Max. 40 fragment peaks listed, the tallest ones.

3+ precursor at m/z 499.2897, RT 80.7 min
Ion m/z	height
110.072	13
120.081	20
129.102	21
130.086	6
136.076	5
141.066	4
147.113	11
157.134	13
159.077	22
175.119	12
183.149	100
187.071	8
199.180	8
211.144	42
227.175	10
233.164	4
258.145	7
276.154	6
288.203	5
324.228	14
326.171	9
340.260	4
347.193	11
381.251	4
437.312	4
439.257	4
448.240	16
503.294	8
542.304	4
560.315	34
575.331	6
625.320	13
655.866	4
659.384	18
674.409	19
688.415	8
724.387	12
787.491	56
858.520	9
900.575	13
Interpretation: PLDLGEVIVGGTVAR
Estimated probability: 0.90
Modified residues: none; Formula: C66H114N18O21; Theoretical neutral mass: 1494.8406 Da; Backbone bonds with an ion: 9 of 14; Residues whose order the peaks leave open: P1-L2, G5-E6, G11-A14
Marked peaks: 175.119 -> y1, 503.294 -> y5, 560.315 -> y6, 659.384 -> y7, 211.144 -> b2, 326.171 -> b3, 439.257 -> b4, 625.320 -> b6, 724.387 -> b7, 542.304 -> y6-H2O, 183.149 -> a2, 141.066 -> int(GT-H2O), 159.077 -> int(GT), 187.071 -> int(GE), 258.145 -> int(GTV)

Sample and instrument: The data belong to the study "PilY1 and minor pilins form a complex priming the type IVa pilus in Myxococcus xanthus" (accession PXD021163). The biological source of the sample is Myxococcus xanthus DK 1622. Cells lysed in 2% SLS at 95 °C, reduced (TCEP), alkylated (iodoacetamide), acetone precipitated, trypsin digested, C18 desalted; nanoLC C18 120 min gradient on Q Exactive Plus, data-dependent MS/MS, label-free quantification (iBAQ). Experimental condition: strain: DK1622 derivative. Cleavage enzyme: trypsin.